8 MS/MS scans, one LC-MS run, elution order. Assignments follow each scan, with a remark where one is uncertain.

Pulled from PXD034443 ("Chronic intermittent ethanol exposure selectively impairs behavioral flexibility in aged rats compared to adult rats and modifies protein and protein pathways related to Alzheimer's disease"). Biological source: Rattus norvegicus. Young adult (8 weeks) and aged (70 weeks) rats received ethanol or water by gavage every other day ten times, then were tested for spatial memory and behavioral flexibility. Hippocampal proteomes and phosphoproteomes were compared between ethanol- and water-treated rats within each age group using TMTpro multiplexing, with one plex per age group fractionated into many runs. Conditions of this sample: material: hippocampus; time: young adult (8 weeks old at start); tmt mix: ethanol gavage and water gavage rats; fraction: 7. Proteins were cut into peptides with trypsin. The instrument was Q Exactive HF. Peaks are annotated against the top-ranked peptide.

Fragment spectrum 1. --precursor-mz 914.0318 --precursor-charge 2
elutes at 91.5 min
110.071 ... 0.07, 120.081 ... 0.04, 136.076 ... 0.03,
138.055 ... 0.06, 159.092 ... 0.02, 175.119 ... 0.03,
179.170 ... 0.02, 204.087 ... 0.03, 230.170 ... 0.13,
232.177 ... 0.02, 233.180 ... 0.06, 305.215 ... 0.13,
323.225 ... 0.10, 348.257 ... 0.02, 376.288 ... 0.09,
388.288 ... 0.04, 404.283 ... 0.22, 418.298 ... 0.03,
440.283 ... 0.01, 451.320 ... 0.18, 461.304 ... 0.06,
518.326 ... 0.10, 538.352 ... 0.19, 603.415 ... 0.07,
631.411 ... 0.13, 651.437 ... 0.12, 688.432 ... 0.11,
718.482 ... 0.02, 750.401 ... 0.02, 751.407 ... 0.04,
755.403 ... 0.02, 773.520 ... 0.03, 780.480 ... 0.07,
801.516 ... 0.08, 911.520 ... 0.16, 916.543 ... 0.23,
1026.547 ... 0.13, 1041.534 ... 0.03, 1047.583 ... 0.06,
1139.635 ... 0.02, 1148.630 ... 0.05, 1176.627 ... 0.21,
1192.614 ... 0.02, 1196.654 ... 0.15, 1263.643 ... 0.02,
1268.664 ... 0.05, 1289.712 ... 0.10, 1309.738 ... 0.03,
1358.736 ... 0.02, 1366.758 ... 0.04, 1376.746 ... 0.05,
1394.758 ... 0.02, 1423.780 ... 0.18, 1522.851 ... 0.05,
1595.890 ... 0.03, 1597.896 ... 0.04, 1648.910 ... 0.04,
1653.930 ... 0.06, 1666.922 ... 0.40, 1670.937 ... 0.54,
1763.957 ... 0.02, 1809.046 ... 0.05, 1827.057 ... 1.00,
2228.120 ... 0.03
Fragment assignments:
305.22 whole tag
376.29 a1
404.28 b1
451.32 y1
461.30 b2
518.33 b3
538.35 y2
603.42 a4
631.41 b4
651.44 y3
688.43 b5
773.52 a6
780.48 y4
801.52 b6
911.52 y5
916.54 b7
1026.55 y6
1047.58 b8
1139.64 y7
1148.63 a9
1176.63 b9
1196.65 y8
1289.71 b10
1309.74 y9
1358.74 b11-H2O
1366.76 y10
1376.75 b11
1423.78 y11
1827.06 p
Match: [TMTpro]-VGGIGIDMEISK[TMTpro], probability 99%

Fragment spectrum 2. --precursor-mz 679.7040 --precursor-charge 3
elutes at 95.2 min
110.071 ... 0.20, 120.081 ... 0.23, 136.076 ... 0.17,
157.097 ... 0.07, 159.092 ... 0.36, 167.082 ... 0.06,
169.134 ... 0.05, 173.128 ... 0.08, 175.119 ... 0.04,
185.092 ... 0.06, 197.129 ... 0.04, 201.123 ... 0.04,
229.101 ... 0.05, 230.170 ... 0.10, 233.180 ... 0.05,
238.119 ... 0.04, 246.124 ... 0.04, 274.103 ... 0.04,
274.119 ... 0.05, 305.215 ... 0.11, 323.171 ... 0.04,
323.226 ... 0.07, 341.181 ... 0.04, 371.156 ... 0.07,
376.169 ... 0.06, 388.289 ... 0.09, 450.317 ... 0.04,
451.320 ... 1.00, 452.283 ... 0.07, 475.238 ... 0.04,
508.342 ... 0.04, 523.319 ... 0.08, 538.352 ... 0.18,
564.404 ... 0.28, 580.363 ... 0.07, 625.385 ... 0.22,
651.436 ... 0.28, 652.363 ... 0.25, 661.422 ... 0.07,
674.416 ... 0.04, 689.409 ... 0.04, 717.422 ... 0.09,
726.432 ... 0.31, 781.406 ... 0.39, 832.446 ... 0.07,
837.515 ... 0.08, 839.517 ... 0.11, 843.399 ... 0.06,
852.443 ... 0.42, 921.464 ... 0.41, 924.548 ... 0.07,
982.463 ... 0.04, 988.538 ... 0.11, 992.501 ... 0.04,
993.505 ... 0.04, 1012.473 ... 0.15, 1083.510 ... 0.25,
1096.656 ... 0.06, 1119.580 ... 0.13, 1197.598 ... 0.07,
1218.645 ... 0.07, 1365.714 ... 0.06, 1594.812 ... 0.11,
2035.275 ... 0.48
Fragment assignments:
159.09 imm. W
305.22 whole tag
341.18 PVGS internal
451.32 y1
564.40 y2
651.44 y3
689.41 y10++
837.52 y4
924.55 y5
982.46 b10-H2O
Match: VSWTGEPVGSISWSIK[TMTpro], probability 90%

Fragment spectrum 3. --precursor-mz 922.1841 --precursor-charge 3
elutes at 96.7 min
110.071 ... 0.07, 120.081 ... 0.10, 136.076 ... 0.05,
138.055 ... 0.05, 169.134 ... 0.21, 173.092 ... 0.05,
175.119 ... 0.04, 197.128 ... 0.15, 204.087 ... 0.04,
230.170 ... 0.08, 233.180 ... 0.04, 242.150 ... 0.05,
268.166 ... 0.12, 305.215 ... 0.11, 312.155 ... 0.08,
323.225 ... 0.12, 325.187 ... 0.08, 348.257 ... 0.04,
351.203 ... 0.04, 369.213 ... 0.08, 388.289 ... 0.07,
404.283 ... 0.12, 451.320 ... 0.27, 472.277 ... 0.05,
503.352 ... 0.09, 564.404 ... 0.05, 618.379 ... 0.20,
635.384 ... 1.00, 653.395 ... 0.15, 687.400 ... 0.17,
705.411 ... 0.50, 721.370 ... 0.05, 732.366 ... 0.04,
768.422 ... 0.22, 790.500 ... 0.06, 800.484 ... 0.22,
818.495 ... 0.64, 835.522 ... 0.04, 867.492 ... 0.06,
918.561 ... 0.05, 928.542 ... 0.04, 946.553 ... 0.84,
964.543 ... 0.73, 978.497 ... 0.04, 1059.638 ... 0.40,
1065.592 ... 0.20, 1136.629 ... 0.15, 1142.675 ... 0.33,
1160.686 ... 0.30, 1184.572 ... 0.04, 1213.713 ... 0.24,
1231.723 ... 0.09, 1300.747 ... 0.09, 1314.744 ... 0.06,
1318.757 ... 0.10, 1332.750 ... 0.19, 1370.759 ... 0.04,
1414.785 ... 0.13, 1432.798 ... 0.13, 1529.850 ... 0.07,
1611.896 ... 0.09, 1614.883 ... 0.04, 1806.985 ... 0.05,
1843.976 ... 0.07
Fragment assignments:
169.13 PV-CO internal
173.09 TA internal
197.13 PV internal
242.15 LQ internal
268.17 PVA internal
305.22 whole tag
312.16 PVD internal
369.21 PVAT internal
404.28 b1
451.32 y1
503.35 b2
618.38 b3
635.38 y2-H2O
653.40 y2
687.40 b4-H2O
705.41 b4
768.42 y3
790.50 a5
800.48 b5-H2O
818.50 b5
867.49 y4
918.56 a6
928.54 b6-H2O
946.55 b6
964.54 y5
1059.64 b7
1065.59 y6
1136.63 y7
1142.68 b8-H2O
1160.69 b8
1213.71 b9-H2O
1231.72 b9
1300.75 b10-H2O
1314.74 y9-H2O
1318.76 b10
1332.75 y9
1414.79 b11-H2O
1432.80 b11
1529.85 b12
1611.90 b13-NH3
Match: [TMTpro]-VVDSLQLTASNPVATPVDW[Oxidation]K[TMTpro], probability 90%

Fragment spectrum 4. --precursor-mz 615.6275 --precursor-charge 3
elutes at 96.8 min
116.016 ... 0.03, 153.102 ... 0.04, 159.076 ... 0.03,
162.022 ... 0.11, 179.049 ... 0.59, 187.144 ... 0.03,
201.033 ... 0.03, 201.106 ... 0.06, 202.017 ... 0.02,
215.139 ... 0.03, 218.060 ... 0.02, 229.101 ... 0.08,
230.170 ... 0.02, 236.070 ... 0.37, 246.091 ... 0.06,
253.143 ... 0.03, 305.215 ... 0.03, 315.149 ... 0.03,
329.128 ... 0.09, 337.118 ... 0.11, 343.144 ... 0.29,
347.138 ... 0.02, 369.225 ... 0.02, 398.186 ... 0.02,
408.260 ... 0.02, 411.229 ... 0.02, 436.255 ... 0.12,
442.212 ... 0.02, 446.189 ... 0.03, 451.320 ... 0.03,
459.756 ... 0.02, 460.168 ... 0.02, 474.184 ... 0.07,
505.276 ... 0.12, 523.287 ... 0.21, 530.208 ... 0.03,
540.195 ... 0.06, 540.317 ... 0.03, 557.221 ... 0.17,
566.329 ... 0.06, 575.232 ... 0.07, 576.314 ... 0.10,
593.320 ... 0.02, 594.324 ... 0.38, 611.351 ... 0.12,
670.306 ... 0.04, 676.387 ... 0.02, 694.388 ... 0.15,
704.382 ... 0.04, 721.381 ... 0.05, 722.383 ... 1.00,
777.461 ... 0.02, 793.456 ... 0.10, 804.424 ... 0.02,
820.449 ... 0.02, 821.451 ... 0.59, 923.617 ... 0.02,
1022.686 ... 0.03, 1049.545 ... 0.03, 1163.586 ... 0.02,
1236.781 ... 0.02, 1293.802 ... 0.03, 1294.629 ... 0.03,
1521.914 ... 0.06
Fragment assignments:
159.08 SA internal
179.05 y1
187.14 TI-CO internal
201.11 PM-CO internal
215.14 TI internal
218.06 y2-H2O
229.10 PM internal
236.07 y2
246.09 MN internal
305.22 whole tag
329.13 NMT-H2O internal
337.12 y3
343.14 PMN internal
347.14 NMT internal
408.26 a1
436.26 b1
442.21 VPMN internal
474.18 PMNM internal
505.28 b2-H2O
523.29 b2
566.33 a3
575.23 PMNMT internal
576.31 b3-H2O
594.32 b3
694.39 a4
722.38 b4
793.46 a5
804.42 b5-NH3
821.45 b5
1049.55 b7
1163.59 b8
1294.63 b9
Match: [TMTpro]-MSAQVPMNMTITGC[Carbamidomethyl], probability 99%

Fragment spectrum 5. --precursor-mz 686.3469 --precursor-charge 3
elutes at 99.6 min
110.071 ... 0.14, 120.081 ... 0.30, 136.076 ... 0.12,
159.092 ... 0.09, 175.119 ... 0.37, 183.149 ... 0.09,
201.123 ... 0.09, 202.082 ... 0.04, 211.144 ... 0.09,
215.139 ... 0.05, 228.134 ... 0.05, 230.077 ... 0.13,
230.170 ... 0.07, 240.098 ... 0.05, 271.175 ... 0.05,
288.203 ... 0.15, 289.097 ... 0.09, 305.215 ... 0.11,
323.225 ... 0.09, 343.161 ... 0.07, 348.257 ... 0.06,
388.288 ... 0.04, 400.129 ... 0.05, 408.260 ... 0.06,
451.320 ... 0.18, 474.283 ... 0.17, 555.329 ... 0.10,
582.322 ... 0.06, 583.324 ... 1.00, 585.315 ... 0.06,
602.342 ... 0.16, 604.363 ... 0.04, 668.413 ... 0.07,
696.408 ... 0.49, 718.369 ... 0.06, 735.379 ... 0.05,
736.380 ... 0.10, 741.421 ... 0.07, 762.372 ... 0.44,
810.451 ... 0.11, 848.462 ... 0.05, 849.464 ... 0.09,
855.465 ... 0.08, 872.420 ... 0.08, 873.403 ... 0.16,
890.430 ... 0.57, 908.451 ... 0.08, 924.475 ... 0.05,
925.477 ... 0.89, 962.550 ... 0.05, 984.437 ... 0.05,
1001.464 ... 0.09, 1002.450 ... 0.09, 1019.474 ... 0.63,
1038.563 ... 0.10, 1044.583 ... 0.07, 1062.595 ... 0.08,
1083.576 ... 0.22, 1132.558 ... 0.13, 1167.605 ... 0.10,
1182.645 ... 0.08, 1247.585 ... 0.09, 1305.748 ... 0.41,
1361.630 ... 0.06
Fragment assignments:
120.08 imm. F
159.09 imm. W
175.12 y1
202.08 ND-CO internal
228.13 IN internal
230.08 ND internal
271.18 y2-NH3
288.20 y2
289.10 QC[Carbamidomethyl] internal
305.22 whole tag
343.16 IND internal
408.26 a1
474.28 y3
555.33 a2
583.32 b2
585.32 y4-NH3
602.34 y4
668.41 a3
696.41 b3
762.37 y5
810.45 b4
873.40 y6-NH3
890.43 y6
908.45 b5-NH3
925.48 b5
1001.46 y7-H2O
1002.45 y7-NH3
1019.47 y7
1038.56 b6
1132.56 y8
1167.61 b7
1247.59 y9
1361.63 y10
Match: [TMTpro]-MFINDLEQC[Carbamidomethyl]QWIR, probability 99%

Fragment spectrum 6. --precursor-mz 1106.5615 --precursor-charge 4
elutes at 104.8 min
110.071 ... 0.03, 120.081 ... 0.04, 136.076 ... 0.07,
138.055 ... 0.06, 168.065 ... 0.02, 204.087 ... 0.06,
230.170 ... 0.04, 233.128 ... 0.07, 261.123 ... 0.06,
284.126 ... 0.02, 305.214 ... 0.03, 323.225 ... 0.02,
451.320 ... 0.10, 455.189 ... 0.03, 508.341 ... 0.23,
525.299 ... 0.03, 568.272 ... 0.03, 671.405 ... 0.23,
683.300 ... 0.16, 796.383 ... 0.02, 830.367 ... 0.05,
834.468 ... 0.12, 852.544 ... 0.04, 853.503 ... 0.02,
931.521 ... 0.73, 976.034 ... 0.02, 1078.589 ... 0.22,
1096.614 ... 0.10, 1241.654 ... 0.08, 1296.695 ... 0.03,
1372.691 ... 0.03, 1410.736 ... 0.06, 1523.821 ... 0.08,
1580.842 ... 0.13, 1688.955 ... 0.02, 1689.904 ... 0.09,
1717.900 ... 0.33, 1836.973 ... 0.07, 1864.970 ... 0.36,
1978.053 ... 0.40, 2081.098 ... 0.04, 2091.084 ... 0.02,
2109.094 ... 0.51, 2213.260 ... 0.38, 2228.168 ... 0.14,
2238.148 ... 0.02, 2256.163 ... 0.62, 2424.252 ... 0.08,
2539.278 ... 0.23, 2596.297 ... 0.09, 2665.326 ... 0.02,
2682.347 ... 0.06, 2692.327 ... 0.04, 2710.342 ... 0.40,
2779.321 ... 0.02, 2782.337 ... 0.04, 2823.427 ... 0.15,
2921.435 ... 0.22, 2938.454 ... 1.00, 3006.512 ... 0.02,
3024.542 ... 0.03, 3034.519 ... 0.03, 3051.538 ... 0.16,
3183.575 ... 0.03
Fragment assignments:
110.07 imm. H
120.08 imm. F
136.08 imm. Y
233.13 PY-CO internal
261.12 PY internal
284.13 PAN[Deamidated] internal
305.21 whole tag
451.32 y1
455.19 PAN[Deamidated]GN internal
508.34 y2
568.27 PAN[Deamidated]GNI internal
671.41 y3
834.47 y4
852.54 b2
931.52 y5
1078.59 y6
1096.61 b4
1241.65 y7
1296.70 b6
1372.69 y8
1410.74 b7
1523.82 b8
1580.84 b9
1689.90 a10
1717.90 b10
1836.97 a11
1864.97 b11
1978.05 b12
2081.10 a13
2091.08 b13-H2O
2109.09 b13
2228.17 a14
2238.15 b14-H2O
2256.16 b14
2424.25 b16
2539.28 b17
2596.30 b18
2682.35 a19
2692.33 b19-H2O
2710.34 b19
2823.43 b20
2921.44 b21-NH3
2938.45 b21
3034.52 b22-NH3
3051.54 b22
Match: [TMTpro]-K[TMTpro]DEDAENLGHFIMFPAN[Deamidated]GNIDLMYFPYYGK[TMTpro], probability 95%

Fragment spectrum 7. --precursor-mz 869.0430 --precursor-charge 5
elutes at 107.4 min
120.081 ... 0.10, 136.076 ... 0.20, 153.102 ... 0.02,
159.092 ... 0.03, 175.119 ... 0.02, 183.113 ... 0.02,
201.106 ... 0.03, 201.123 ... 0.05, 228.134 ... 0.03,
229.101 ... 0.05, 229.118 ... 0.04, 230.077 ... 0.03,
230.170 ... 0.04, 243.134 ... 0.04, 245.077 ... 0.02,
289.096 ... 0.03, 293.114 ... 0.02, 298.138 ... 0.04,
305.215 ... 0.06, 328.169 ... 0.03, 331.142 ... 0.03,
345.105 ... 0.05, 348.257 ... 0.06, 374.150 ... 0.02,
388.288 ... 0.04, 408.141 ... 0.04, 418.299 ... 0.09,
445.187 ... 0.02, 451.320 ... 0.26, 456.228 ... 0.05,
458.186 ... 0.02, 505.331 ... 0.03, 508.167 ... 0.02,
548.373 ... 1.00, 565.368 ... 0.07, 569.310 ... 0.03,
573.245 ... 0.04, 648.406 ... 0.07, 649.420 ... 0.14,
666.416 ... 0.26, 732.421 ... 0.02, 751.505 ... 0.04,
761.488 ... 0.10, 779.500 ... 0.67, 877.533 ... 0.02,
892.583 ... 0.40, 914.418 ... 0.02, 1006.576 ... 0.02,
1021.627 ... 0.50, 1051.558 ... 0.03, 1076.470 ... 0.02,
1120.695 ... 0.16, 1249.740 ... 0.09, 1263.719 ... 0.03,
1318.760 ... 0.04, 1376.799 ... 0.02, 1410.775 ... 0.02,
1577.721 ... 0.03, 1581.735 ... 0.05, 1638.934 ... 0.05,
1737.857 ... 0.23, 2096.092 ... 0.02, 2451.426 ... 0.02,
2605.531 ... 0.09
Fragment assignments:
120.08 imm. F
136.08 imm. Y
201.11 PM-CO internal
201.12 EV-CO internal
228.13 VQ internal
229.10 PM internal
229.12 EV internal
230.08 ND internal
243.13 IE internal
245.08 ED internal
289.10 GAC[Carbamidomethyl] internal
293.11 YE internal
305.22 whole tag
328.17 PMV internal
331.14 C[Carbamidomethyl]LG internal
345.11 NDD internal
374.15 C[Carbamidomethyl]VN internal
408.14 YED internal
418.30 b1
445.19 AC[Carbamidomethyl]VN internal
451.32 y1
456.23 PMVQ internal
458.19 INDD internal
508.17 NDDY internal
548.37 y2
565.37 b2
569.31 PMVQI internal
648.41 b3-H2O
649.42 y3
666.42 b3
751.51 a4
761.49 b4-H2O
779.50 b4
877.53 y5
892.58 b5
1006.58 y6
1021.63 b6
1120.70 b7
1249.74 b8
Match: [TMTpro]-LFTLIEVEC[Carbamidomethyl]LGAC[Carbamidomethyl]VNAPMVQINDDYYEDLTPK[TMTpro] selected as M+2, probability 80% or [TMTpro]-LFTLIEVEC[Carbamidomethyl]LGAC[Carbamidomethyl]VN[Deamidated]APMVQINDDYYEDLTPK[TMTpro] selected as M+1, probability 5% or something else, probability 15%
The extra dalton could be deamidation or an isotope peak.

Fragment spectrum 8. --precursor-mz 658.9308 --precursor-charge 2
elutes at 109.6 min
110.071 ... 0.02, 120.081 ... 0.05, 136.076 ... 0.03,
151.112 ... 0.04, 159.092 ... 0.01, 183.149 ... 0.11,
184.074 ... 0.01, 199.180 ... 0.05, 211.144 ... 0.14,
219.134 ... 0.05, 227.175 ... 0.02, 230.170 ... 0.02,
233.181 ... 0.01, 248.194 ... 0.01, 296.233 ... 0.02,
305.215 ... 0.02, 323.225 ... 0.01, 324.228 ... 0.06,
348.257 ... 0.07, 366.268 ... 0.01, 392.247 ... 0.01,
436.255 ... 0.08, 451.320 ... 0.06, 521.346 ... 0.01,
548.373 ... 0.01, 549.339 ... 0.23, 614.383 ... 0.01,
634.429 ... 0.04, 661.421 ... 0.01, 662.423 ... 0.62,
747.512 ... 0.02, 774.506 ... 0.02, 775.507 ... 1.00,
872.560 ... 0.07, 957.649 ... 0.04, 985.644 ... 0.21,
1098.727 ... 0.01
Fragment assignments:
183.15 LP-CO internal
199.18 LI-CO internal
211.14 LP internal
219.13 y2
227.18 LI internal
305.22 whole tag
324.23 ILP internal
436.26 b1
521.35 a2
549.34 b2
634.43 a3
662.42 b3
747.51 a4
775.51 b4
872.56 b5
957.65 a6
985.64 b6
1098.73 b7
Match: [TMTpro]-MLILPLIIS, probability 99%